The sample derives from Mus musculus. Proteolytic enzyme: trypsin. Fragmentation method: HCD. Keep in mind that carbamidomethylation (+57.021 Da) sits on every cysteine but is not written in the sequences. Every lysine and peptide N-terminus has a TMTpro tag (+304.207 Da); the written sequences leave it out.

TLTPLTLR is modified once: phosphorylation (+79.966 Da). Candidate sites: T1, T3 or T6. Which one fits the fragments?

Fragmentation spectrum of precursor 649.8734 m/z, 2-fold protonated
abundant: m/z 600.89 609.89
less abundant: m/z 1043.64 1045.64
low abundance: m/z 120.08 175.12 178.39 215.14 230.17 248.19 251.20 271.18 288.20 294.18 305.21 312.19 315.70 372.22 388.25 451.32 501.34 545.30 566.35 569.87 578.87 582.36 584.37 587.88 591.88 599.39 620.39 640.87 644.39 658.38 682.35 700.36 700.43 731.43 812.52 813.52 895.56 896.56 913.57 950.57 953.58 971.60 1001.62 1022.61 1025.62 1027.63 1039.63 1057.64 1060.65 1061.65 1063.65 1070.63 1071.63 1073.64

Site: T1. Peptide: T[Phospho]LTPLTLR. T1 fits y6 at 700.43 and y7 at 813.52; the alternative, T3, fails to. Supporting ion data: y5 at 599.39, y6 at 700.43 and y7 at 813.52. Fit: T1, not T6.

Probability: 99%
Peaks accounted for: 175.12 y1, 215.14 internal-LT, 271.18 y2-NH3, 288.20 y2, 294.18 internal-LTP-H2O, 305.21 cleaved tag, 312.19 internal-LTP, 372.22 y3-NH3, 501.34 b2-H3PO4, 582.36 y5-NH3, 599.39 y5, 600.89 precursor-H3PO4^2, 640.87 precursor-H2O^2, 682.35 b3-H2O, 700.36 b3, 700.43 y6, 812.52 b5-H3PO4, 813.52 y7, 913.57 b6-H3PO4